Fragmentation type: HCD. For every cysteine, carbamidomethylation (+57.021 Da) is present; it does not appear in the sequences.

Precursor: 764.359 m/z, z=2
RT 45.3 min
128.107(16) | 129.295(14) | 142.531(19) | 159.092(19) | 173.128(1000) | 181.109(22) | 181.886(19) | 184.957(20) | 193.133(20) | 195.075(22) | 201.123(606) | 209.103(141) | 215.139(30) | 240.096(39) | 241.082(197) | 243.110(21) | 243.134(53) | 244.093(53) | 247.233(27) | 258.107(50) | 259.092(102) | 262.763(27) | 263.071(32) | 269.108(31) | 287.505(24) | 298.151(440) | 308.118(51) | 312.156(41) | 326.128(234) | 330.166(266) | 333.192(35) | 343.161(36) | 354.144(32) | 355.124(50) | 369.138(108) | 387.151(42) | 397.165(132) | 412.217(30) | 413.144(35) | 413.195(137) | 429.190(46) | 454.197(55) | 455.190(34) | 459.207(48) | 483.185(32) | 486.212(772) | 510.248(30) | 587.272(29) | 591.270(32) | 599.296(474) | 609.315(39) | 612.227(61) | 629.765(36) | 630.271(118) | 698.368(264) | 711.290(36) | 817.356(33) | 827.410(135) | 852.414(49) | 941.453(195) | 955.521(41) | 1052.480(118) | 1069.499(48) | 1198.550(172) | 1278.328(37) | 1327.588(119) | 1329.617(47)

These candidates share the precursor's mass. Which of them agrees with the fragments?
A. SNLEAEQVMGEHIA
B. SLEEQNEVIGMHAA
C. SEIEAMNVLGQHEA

SLEEQNEVIGMHAA, candidate B.

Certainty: 99%
Peak assignments:
m/z 173.128: a_2+
m/z 181.109: HA-CO internal
m/z 201.123: b_2+
m/z 209.103: HA internal
m/z 215.139: LE-CO internal
m/z 240.096: EQ-H2O internal
m/z 241.082: EE-H2O internal
m/z 243.110: QN internal
m/z 243.134: LE internal
m/z 244.093: NE internal
m/z 258.107: EQ internal
m/z 259.092: EE internal
m/z 269.108: MH internal
m/z 298.151: y_3+
m/z 312.156: b_3-H2O+
m/z 326.128: GMH internal
m/z 330.166: b_3+
m/z 343.161: NEV internal
m/z 369.138: EEQ-H2O internal
m/z 387.151: EEQ internal
m/z 397.165: GMHA internal
m/z 429.190: y_4+
m/z 459.207: b_4+
m/z 486.212: y_5+
m/z 587.272: b_5+
m/z 591.270: y_11-NH3++
m/z 599.296: y_6+
m/z 698.368: y_7+
m/z 827.410: y_8+
m/z 941.453: y_9+
m/z 1052.480: y_10-NH3+
m/z 1069.499: y_10+
m/z 1198.550: y_11+
m/z 1327.588: y_12+